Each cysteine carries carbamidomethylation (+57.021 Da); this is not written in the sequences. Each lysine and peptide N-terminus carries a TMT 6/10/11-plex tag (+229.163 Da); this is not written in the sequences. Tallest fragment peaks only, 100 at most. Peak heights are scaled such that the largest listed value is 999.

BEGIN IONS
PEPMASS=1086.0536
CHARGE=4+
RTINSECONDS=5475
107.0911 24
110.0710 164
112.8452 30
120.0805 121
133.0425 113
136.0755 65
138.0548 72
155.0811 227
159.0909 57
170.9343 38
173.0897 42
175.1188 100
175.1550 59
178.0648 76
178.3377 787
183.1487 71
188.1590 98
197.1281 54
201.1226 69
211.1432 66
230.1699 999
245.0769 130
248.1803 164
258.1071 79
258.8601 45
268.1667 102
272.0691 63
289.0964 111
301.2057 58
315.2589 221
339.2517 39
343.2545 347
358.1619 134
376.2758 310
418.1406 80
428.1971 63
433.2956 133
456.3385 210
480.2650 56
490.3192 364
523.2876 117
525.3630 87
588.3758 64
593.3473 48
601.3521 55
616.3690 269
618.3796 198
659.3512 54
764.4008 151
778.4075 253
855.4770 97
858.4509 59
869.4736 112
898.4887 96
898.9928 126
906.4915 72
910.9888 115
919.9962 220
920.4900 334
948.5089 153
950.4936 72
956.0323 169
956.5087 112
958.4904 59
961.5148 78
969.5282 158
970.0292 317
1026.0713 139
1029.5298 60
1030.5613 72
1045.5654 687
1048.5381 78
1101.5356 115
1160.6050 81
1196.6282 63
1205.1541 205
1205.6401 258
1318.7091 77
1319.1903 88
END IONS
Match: ILCPGGEGFRPNPITVILEDIDECQ[+0.9840]ELPGLCQGGK - weak, 40% / ILCPGGEGFRPNPITVILEDIDECQELPGLCQGGK isolated at M+1 - very weak, 30%
Peak annotations under the best match:
230.1699: tag ion
1045.5654: y8+
490.3192: y3+
343.2545: b1+
920.4900: b15++ M+1
970.0292: b16++ M+1
376.2758: y1+
616.3690: b3+
778.4075: y5+
155.0811: int(PG)
315.2589: a1+
919.9962: b15++
456.3385: b2+
618.3796: y4+
969.5282: b16++
948.5089: y7+
764.4008: b12++
1026.0713: b17++
358.1619: int(LED)
433.2956: y2+
245.0769: int(ED)
120.0805: imm. F
523.2876: y8++
910.9888: b15-H2O++
133.0425: imm. C(cam)
869.4736: b14++
956.5087: b7+
289.0964: int(CQ)
268.1667: int(LPG)
1160.6050: b9+
1318.7091: b22++
183.1487: int(PI-CO)
201.1226: int(TV)
211.1432: int(PI)
588.3758: a3+
428.1971: int(LCPG)
601.3521: y4-NH3+

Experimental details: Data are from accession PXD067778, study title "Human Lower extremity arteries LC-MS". The sample was obtained from Homo sapiens. Sample details: material: lower extremity artery. Peptides were generated by digestion with trypsin. These are HCD spectra acquired on TripleTOF 5600.